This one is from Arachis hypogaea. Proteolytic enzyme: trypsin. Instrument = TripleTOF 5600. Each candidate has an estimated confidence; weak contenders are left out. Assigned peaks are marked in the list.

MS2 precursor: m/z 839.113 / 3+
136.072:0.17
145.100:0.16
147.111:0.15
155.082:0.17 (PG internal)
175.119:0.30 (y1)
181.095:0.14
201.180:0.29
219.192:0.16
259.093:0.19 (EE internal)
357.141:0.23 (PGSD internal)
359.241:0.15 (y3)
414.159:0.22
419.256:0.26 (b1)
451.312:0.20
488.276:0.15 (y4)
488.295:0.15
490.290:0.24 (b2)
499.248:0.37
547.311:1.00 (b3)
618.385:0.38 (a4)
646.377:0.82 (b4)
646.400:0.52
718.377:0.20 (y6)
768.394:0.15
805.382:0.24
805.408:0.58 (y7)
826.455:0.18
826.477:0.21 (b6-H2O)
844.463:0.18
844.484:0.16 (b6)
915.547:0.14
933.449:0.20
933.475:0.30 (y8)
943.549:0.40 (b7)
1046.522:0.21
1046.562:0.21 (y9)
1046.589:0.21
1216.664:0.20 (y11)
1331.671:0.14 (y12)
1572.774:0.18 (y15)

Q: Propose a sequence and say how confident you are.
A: (itraq8)-NAGVPTVPGSDGLLQSTEEAIR, probability 99%

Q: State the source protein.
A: biotin carboxylase (Ahy_A03g013369, A0A445DVB4), residues 292 to 313; it is shared, with other genes numbering 3.

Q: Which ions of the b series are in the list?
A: b1, b2, b3, b4, b6 and b7.

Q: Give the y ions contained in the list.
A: y1, y3, y4, y6, y7, y8, y9, y11, y12 and y15.